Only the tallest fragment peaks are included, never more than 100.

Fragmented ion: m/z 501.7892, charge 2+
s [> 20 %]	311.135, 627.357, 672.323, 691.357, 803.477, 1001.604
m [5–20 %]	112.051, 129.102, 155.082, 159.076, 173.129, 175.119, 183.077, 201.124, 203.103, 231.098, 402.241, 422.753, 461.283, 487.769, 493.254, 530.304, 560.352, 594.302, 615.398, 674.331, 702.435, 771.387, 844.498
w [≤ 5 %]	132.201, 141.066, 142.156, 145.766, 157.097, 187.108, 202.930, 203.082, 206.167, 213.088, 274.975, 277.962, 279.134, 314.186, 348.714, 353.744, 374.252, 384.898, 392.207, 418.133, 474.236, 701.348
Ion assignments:
  141.066 b2-H2O
  159.076 b2
  175.119 y1
  374.252 y3
  422.753 y8(2+)
  461.283 y4
  560.352 y5
  844.498 y8
Candidates: {"SAANVVSAKR": "90%"}
PTMs: none
Molecular formula: C41H75N15O14
Precursor mass error: +2.0 ppm
Matched intensity: 11%
From protein: E3 SUMO-protein ligase ZBED1 (ZBED1, O96006)
Protein positions: 624-633
Residues whose order the peaks leave open: S1-A2, A3-V5, A8-K9

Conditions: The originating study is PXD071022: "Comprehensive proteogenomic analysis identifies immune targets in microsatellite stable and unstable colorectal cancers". The sample comes from Homo sapiens. Sample conditions: material: primary tumor tissue (colon); clinical group: colorectal adenocarcinoma; extract: HLA class I peptides (W6/32 immunoprecipitation). Protease treatment was omitted before the peptides were measured. The spectra were recorded on Orbitrap Ascend.